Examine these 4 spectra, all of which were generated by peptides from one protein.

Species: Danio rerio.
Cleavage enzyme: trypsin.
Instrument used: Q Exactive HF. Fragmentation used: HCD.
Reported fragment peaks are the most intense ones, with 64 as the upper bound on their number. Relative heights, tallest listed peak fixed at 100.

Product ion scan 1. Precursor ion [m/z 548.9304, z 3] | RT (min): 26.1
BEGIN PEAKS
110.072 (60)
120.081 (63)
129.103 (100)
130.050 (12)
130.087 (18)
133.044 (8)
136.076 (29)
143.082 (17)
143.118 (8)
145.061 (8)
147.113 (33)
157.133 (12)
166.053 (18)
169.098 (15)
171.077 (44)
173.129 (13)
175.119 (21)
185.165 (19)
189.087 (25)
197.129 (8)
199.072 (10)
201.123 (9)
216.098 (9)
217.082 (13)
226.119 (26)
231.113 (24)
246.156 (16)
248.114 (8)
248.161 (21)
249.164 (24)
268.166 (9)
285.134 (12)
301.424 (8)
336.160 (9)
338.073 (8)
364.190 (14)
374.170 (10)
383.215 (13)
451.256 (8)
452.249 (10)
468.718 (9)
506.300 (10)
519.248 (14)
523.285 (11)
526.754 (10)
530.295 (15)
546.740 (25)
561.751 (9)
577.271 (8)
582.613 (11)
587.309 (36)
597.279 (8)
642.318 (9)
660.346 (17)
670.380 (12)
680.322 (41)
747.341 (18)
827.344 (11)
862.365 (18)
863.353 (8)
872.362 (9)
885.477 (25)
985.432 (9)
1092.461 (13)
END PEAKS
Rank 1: HFDGAESQIHAGFTK (very strong, 99%)
Fragment annotation: 110.07 (imm. H), 120.08 (imm. F), 129.10 (y1-H2O), 130.09 (y1-NH3), 147.11 (y1), 248.16 (y2), 285.13 (b2), 451.26 (y8^2), 452.25 (y4), 523.29 (y5), 561.75 (b10^2), 597.28 (b11^2), 660.35 (y6), 872.36 (b8), 985.43 (b9)

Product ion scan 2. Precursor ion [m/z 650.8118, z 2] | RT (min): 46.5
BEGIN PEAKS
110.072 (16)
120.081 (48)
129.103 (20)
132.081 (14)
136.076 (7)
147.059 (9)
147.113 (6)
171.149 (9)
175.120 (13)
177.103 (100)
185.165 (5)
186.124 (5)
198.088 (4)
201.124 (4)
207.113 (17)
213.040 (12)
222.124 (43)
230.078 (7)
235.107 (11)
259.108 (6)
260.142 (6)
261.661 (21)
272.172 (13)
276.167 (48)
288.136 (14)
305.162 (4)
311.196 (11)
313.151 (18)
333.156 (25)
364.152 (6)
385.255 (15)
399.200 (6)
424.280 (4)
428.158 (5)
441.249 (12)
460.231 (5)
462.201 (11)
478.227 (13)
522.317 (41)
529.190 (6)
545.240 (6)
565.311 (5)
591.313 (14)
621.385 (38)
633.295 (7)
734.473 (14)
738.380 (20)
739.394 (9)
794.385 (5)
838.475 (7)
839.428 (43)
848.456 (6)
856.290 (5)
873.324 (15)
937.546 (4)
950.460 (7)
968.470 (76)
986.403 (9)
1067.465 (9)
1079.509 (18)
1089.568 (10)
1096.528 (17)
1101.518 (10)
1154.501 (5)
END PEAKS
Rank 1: [+57.0215]-FQETFLSDTR (strong, 85%); anything else (very weak, 15%)
Fragment annotation: 120.08 (imm. F), 175.12 (y1), 177.10 (a1), 201.12 (int(LS)), 276.17 (y2), 305.16 (a2), 333.16 (b2), 462.20 (b3), 478.23 (y4), 545.24 (b4-H2O), 591.31 (y5), 738.38 (y6), 839.43 (y7), 950.46 (y8-H2O), 968.47 (y8), 1079.51 (y9-NH3), 1096.53 (y9)

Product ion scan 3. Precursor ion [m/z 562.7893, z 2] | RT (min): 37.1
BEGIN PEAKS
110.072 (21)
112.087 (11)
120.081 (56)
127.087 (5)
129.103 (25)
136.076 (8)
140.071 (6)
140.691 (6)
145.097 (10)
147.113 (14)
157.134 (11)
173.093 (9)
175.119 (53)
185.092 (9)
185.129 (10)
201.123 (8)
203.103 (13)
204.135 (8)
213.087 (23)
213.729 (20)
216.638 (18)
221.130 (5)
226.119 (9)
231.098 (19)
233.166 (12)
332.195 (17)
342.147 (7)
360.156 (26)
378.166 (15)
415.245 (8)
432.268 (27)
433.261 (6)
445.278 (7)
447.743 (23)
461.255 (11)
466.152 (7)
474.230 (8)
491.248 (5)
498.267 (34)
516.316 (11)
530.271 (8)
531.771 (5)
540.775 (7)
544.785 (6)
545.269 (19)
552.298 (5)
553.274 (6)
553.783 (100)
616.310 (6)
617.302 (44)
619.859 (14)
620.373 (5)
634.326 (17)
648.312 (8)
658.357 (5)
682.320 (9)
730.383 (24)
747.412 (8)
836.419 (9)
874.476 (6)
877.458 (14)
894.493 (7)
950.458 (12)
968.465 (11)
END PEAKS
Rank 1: ETFLSDTRR (very strong, 99%)
Fragment annotation: 112.09 (imm. R-NH3), 120.08 (imm. F), 175.12 (y1), 201.12 (int(LS)), 203.10 (a2), 213.09 (b2-H2O), 231.10 (b2), 360.16 (b3-H2O), 378.17 (b3), 415.25 (y3-NH3), 432.27 (y3), 447.74 (y7^2), 491.25 (b4), 498.27 (y8^2), 530.27 (y4-NH3), 553.78 (prec-H2O^2), 617.30 (y5-NH3), 634.33 (y5), 730.38 (y6-NH3), 747.41 (y6), 877.46 (y7-NH3), 950.46 (b8)

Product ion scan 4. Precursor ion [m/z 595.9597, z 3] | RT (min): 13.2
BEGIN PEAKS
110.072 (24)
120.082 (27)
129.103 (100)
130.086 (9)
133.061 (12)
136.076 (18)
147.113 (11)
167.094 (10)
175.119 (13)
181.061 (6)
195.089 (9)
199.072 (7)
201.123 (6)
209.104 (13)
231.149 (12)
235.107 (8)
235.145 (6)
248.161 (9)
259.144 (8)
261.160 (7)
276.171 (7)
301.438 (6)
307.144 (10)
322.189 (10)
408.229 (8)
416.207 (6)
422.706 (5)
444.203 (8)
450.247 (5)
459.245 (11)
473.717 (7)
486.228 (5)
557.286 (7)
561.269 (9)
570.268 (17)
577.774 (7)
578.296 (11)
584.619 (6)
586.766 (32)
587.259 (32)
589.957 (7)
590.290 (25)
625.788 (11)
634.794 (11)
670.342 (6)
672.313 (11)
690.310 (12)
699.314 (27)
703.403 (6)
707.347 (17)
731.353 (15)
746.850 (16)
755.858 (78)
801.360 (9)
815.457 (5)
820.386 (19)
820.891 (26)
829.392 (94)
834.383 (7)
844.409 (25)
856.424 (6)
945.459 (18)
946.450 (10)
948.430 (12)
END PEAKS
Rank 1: KFLEEH[+57.0215]THEQQFR (strong, 85%); anything else (very weak, 15%)
Fragment annotation: 110.07 (imm. H), 120.08 (imm. F), 175.12 (y1), 259.14 (b2-NH3), 261.16 (int(FL)), 276.17 (b2), 322.19 (y2), 422.71 (y6^2), 450.25 (y3), 570.27 (y8^2), 589.96 (prec-H2O^3), 590.29 (prec-NH3^3), 625.79 (y9-H2O^2), 634.79 (y9^2), 699.31 (y10^2), 707.35 (y5), 746.85 (y11-H2O^2), 755.86 (y11^2), 820.39 (y12-H2O^2), 820.89 (y12-H2O^2+i), 829.39 (y12^2), 844.41 (y6), 945.46 (y7)

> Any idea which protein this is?
Serpin B6 (serpinb1l3, Q7T309).

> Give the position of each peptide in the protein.
HFDGAESQIHAGFTK (59-73), FQETFLSDTR (101-110), ETFLSDTRR (103-111), KFLEEHTHEQQFR (175-187).

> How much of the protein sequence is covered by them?
Covered: 39 of 380 residues = 10%.